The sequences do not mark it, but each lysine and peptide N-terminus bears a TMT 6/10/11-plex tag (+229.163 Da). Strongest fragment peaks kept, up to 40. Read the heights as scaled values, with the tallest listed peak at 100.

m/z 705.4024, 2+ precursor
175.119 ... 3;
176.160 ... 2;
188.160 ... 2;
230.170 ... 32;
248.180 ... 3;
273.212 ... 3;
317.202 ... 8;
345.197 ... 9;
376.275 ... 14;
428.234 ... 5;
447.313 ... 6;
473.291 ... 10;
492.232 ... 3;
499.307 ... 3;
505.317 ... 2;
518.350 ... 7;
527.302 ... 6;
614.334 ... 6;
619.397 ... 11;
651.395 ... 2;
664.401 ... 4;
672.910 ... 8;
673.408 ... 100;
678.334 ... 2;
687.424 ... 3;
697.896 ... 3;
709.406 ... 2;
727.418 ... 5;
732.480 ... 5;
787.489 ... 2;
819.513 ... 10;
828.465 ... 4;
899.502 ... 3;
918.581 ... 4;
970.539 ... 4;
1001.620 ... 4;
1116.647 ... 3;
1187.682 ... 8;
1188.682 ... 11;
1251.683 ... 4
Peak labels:
376.28,y1 +K
447.31,y2 +A
518.35,y3 +A
619.40,y4 +T
732.48,y5 +I
819.51,y6 +S
918.58,y7 +V
345.20,b1 +D
492.23,b2 +M(ox)
678.33,b4 +VS
1001.62,y8-CH4SO
428.23,b2-CH4SO
527.30,b3-CH4SO
614.33,b4-CH4SO
727.42,b5-CH4SO
828.47,b6-CH4SO
899.50,b7-CH4SO
970.54,b8-CH4SO
317.20,a1
673.41,prec-CH4SO++
230.17,intact tag
Putative peptide: DM(ox)VSITAAK (prob. 99%)
Error: -7.0 ppm
Cleavages seen: 8 of 8
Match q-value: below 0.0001
Measured neutral mass: 1408.790 Da

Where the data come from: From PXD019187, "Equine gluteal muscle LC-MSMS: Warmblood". The biological material was derived from Equus caballus. Sample details: strain: Warmblood; material: gluteus medius muscle; mixed groups: myofibrillar myopathy and control horses in one TMT10 set; extract: RIPA buffer protein extract, tryptic peptides. The peptides come from proteins digested with trypsin. The instrument in this experiment was Q Exactive HF.